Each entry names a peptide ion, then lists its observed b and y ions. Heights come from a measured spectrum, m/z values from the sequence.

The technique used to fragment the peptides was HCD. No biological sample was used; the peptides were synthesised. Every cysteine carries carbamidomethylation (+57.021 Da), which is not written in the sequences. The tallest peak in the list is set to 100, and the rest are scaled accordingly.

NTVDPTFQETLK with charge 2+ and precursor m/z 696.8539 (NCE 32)
147.113 5 y1
216.098 60 b2
260.197 3 y2
315.166 10 b3
361.245 8 y3
430.193 6 b4
482.261 22 y8 2+
490.287 10 y4
539.774 2 y9 2+
618.346 11 y5
765.414 15 y6
866.462 12 y7
963.515 100 y8
1078.542 48 y9
1177.610 21 y10

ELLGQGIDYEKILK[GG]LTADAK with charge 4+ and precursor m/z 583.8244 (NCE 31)
147.113 8 y1
218.150 39 y2
243.134 21 b2
333.177 6 y3
404.214 12 y4
413.239 4 b4
430.745 5 y7 2+
487.287 8 y8 2+
505.262 33 y5
541.298 3 b5
598.320 15 b6
607.877 14 y10 2+
618.346 32 y6
640.686 2 y16 3+
672.398 23 y11 2+
697.388 4 y18 3+
736.903 2 b13 2+
753.930 35 y12 2+
811.443 100 y13 2+
860.484 18 y7
867.985 12 y14 2+
896.496 51 y15 2+
973.568 19 y8
989.036 11 y17 2+
1086.652 12 y9

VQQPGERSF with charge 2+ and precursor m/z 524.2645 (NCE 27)
166.086 1 y1
228.134 45 b2
253.118 1 y2
346.672 4 y6 2+
356.193 21 b3
409.219 3 y3
410.701 3 y7 2+
474.730 4 y8 2+
595.283 5 y5
692.336 100 y6
820.395 47 y7

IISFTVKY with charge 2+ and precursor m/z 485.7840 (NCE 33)
182.081 22 y1
227.175 37 b2
310.176 84 y2
314.207 5 b3
409.245 14 y3
510.292 13 y4
657.361 11 y5
744.393 100 y6
857.477 25 y7

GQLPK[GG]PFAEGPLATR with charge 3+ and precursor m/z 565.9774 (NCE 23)
186.087 30 b2
276.167 1 y2
279.174 4 y5 2+
299.171 14 b3
307.685 3 y6 2+
347.204 2 y3
460.288 1 y4
529.785 7 y10 2+
557.341 7 y5
614.362 9 y6
638.362 3 b5
650.854 2 y11 2+
699.380 100 y12 2+
743.405 5 y7
755.922 24 y13 2+
814.442 2 y8
953.520 1 b8
1058.563 6 y10
1082.563 1 b9
1139.584 1 b10

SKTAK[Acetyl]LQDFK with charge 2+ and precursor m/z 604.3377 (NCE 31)
147.113 14 y1
216.134 51 b2
294.181 47 y2
317.182 11 b3
388.219 6 b4
409.208 12 y3
537.267 14 y4
558.325 6 b5
560.822 8 y9 2+
650.351 27 y5
671.409 6 b6
799.467 4 b7
820.456 25 y6
891.493 42 y7
914.494 27 b8
992.541 100 y8
1061.563 4 b9